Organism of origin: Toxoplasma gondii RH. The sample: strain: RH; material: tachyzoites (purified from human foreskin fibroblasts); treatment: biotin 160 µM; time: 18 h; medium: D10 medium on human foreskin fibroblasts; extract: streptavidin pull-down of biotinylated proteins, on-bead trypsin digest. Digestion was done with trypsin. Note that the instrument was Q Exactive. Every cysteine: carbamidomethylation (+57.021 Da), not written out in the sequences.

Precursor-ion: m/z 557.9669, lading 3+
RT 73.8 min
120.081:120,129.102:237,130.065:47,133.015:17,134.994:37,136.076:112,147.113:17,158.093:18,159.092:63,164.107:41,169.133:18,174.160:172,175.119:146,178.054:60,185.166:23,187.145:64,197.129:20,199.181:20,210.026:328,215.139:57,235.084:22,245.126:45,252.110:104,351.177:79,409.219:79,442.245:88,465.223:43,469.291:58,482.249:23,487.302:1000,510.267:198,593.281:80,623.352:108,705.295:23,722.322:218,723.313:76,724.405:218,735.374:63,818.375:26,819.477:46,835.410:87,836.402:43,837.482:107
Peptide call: NHVNQELLTLTFSR
How sure: almost certain
Theoretical neutral mass: 1670.8740 Da
Mass error: +2.9 ppm
Share of listed intensity explained: 40%
Protein: DnaJ domain-containing protein (BN1205_044750, V4ZD10)
Measured neutral mass: 1670.879 Da
Stretches of unproven order: N1-H2, F12-S13
Labelled peaks: 120.081 = immonium F | 158.093 = y1-NH3 | 175.119 = y1 | 235.084 = b2-NH3 | 245.126 = y2-NH3 | 252.110 = b2 | 351.177 = b3 | 409.219 = y3 | 465.223 = b4 | 510.267 = y4 | 593.281 = b5 | 623.352 = y5 | 705.295 = b6-NH3 | 722.322 = b6 | 724.405 = y6 | 818.375 = b7-NH3 | 819.477 = y7-H2O | 835.410 = b7 | 837.482 = y7